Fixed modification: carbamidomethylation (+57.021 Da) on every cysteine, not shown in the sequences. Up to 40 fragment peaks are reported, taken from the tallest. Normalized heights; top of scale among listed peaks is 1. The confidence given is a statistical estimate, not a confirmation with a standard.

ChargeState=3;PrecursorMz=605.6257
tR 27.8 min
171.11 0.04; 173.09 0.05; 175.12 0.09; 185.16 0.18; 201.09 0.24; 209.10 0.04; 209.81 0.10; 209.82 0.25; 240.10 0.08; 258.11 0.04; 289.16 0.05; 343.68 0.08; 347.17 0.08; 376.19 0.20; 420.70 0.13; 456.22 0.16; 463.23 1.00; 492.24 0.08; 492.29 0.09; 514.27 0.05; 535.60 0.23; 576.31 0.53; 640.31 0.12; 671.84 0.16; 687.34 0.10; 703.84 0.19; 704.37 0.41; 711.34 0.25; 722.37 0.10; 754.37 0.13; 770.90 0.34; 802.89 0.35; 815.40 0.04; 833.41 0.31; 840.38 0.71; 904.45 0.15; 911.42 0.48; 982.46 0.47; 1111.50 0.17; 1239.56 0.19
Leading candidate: [Gln->pyro-Glu]-QSRPSTAEAAEQISSNR
Assignment confidence: confident
Modified residues: cyclisation to pyroglutamate on the N-terminus | Mass error: -0.1 ppm | Share of listed intensity explained: 73% | Bonds covered: 11 of 16 | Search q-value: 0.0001 | Observed mass: 1813.855 Da | Stretches of unproven order: Q1-T6
Matched peaks:
171.11 0.04 ?; 173.09 0.05 int(TA); 175.12 0.09 y1; 185.16 0.18 ?; 201.09 0.24 int(AE); 209.10 0.04 ?; 209.81 0.10 ?; 209.82 0.25 ?; 240.10 0.08 int(EQ-H2O); 258.11 0.04 int(EQ); 289.16 0.05 y2; 343.68 0.08 y6-H2O++; 347.17 0.08 b7-H2O++; 376.19 0.20 y3; 420.70 0.13 b8++; 456.22 0.16 b9++; 463.23 1.00 y4; 492.24 0.08 ?; 492.29 0.09 ?; 514.27 0.05 ?; 535.60 0.23 ?; 576.31 0.53 y5; 640.31 0.12 b6; 671.84 0.16 ?; 687.34 0.10 y6-NH3; 703.84 0.19 ?; 704.37 0.41 y6; 711.34 0.25 b7; 722.37 0.10 ?; 754.37 0.13 ?; 770.90 0.34 ?; 802.89 0.35 ?; 815.40 0.04 y7-H2O; 833.41 0.31 y7; 840.38 0.71 b8; 904.45 0.15 y8; 911.42 0.48 b9; 982.46 0.47 b10; 1111.50 0.17 b11; 1239.56 0.19 b12

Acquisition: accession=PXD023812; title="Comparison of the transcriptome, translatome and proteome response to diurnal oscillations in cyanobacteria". Organism(s): Synechocystis sp. PCC 6803 substr. GT-I. Bead-beating lysis in 8 M urea/TEAB, DTT/CAA reduction-alkylation, Lys-C then trypsin digestion, C18 Sep-Pak cleanup; nanoLC on 50 cm C18 column, 90 min gradient, Q Exactive HF data-dependent Top 8 acquisition. The sample: strain: PCC 6803 substrain GT-I; material: cells; medium: BG-11; setting: turbidostat photobioreactor, artificial day-night light regime, 7% CO2. The proteins underwent trypsin digestion. The mass spectrometer used was Q Exactive HF, with HCD as the fragmentation method.